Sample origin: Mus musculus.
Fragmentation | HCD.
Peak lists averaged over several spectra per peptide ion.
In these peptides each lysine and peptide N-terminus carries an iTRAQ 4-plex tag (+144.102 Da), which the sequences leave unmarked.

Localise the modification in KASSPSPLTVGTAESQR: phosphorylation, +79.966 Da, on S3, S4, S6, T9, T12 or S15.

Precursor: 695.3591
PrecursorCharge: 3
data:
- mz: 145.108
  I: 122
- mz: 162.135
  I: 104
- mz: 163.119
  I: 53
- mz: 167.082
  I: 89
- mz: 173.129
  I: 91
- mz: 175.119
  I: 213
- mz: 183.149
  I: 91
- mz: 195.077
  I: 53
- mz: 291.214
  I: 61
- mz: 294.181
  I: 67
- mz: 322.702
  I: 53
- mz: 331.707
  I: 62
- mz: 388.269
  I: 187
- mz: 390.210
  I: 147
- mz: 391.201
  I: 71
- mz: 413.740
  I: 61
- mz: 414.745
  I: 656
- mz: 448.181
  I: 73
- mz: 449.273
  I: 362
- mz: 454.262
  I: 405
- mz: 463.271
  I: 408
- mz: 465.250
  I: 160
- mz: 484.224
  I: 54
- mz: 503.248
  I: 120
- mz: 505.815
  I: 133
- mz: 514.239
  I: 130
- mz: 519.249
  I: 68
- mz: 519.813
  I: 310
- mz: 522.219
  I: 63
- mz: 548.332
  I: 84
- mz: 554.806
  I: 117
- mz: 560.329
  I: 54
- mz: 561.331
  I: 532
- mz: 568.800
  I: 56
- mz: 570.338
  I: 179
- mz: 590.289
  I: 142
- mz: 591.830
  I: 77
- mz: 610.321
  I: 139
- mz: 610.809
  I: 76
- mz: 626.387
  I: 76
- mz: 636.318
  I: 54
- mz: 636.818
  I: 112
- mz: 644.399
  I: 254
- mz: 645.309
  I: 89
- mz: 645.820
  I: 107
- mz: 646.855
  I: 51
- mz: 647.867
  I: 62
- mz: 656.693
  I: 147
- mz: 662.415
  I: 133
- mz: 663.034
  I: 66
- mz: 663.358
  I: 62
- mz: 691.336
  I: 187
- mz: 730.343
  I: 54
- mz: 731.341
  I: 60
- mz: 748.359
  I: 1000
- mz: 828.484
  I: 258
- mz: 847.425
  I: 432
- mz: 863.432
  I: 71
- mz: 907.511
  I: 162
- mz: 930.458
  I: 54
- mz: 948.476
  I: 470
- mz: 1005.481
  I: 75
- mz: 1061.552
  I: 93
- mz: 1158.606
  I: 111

It is S6, and not S4, that fits b4²⁺ at 331.707 and b4 at 662.415. Checked against b4²⁺ at 331.707 and b4 at 662.415: S6 fits, no fit for S3. The ions y9 at 948.476, y10 at 1061.552 and y11 at 1158.606 fit S6 and not T9. Site assignment: S6 (KASSPS[+79.9663]PLTVGTAESQR).

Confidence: 90%
Other contenders: KASS[+79.9663]PSPLTVGTAESQR 5%
Ions assigned (first sequence): 145.11 = tag ion | 175.12 = y1 | 322.70 = b4-H2O²⁺ | 331.71 = b4²⁺ | 390.21 = y3 | 414.75 = b6-H3PO4²⁺ | 463.27 = b7-H3PO4²⁺ | 503.25 = b7-H2O²⁺ | 519.25 = y4 | 519.81 = b8-H3PO4²⁺ | 568.80 = b8²⁺ | 570.34 = b9-H3PO4²⁺ | 590.29 = y5 | 610.32 = b9-H2O²⁺ | 610.81 = b9-NH3²⁺ | 644.40 = b4-H2O | 662.42 = b4 | 691.34 = y6 | 730.34 = y7-H2O | 748.36 = y7 | 828.48 = b6-H3PO4 | 847.43 = y8 | 930.46 = y9-H2O | 948.48 = y9 | 1061.55 = y10 | 1158.61 = y11